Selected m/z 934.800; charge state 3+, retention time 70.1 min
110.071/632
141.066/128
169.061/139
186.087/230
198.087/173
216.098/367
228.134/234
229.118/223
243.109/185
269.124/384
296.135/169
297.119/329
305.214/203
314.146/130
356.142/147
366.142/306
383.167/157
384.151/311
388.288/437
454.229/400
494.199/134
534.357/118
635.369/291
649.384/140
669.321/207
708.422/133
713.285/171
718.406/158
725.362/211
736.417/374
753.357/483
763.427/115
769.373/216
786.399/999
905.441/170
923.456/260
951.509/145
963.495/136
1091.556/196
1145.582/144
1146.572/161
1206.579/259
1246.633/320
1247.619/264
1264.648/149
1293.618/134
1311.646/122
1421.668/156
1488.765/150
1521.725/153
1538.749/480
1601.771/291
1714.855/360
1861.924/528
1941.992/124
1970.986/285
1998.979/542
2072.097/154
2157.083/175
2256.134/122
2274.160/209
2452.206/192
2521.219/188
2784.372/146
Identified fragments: {"786.399": "y8", "923.456": "y9 +H", "1538.749": "y14", "2072.097": "y16 +K(tmtpro)T", "2274.160": "y18 +SD", "186.087": "b2 +QG", "243.109": "b3 +G", "314.146": "b4 +A", "1264.648": "b10", "228.134": "y2-H2O", "229.118": "y2-NH3", "769.373": "y8-NH3", "905.441": "y9-H2O", "1521.725": "y14-NH3", "2256.134": "y18-H2O", "169.061": "b2-NH3", "296.135": "b4-H2O", "297.119": "b4-NH3", "383.167": "b5-H2O", "384.151": "b5-NH3", "713.285": "b8-H2O", "1145.582": "b9-H2O", "1146.572": "b9-NH3", "1246.633": "b10-H2O", "1247.619": "b10-NH3", "1601.771": "b13-H2O", "1714.855": "b14-H2O", "1861.924": "b15-H2O", "1998.979": "b16-H2O", "2452.206": "b21-H2O", "198.087": "internal SQ-H2O", "216.098": "internal SQ", "356.142": "internal PEE", "454.229": "internal PLGAD", "534.357": "internal K(tmtpro)T", "635.369": "internal SDK(tmtpro)", "649.384": "internal DK(tmtpro)T", "736.417": "internal SDK(tmtpro)T", "753.357": "internal PEELFH", "763.427": "internal QSDK(tmtpro)", "110.071": "imm H", "305.214": "intact tag"}
Suggested sequence: QGGASQSDK(tmtpro)TPEELFHPLGADSQV 0.90
Chemical formula: C114[13C]7H189N31[15N]2O43
Share of listed intensity explained: 73%
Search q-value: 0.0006
Observed mass: 2801.378 Da
Residues the ladder does not order: Q1-G2, S5-Q6, S7-D8, K9-T10, P11-F15, P17-V24

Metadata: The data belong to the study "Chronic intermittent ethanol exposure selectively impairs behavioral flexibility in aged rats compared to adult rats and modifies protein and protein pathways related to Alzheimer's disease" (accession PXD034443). In terms of species, the sample is from Rattus norvegicus. Conditions of this sample: material: hippocampus; time: young adult (8 weeks old at start); tmt mix: ethanol gavage and water gavage rats; fraction: 12. The peptides come from proteins digested with trypsin. Measured on Q Exactive HF.